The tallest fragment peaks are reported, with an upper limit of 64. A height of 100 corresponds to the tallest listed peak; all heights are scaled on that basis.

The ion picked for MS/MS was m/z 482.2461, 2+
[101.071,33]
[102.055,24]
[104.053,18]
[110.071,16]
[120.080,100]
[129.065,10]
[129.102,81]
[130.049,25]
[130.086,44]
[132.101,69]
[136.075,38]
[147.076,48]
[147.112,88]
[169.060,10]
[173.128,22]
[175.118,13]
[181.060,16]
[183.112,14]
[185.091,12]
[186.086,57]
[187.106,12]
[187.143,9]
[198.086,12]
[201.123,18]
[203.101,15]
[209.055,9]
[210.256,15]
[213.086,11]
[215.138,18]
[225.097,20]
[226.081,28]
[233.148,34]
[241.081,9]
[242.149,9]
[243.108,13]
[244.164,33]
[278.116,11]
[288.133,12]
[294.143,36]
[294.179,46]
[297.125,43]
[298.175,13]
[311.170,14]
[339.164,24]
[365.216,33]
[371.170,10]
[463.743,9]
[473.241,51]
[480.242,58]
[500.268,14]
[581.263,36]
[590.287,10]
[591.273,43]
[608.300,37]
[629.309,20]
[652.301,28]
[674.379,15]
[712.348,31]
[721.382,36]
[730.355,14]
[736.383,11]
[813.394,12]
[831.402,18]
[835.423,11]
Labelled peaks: 147.112 y1 +K, 294.179 y2 +F, 365.216 y3 +A, 480.242 y4 +D, 608.300 y5 +Q, 721.382 y6 +L, 835.423 y7 +N, 243.108 b2 +QN, 129.102 y1-H2O, 130.086 y1-NH3, 590.287 y5-H2O, 591.273 y5-NH3, 225.097 b2-H2O, 226.081 b2-NH3, 339.164 b3-NH3, 581.263 b5-H2O, 652.301 b6-H2O, 101.071 a1, 473.241 p-H2O 2+, 242.149 int(LQ), 120.080 immonium F
Proposed peptides:
#1 QNLQDAFK | secure, 99%
PTMs: none | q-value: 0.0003 | Precursor neutral mass: 962.478 Da

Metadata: Species: Actinia fragacea. Sample conditions: extract: SDT buffer protein extract, trypsin digest. Digestion: trypsin. Mass spectrometer: Q Exactive HF. Fragmentation method: HCD.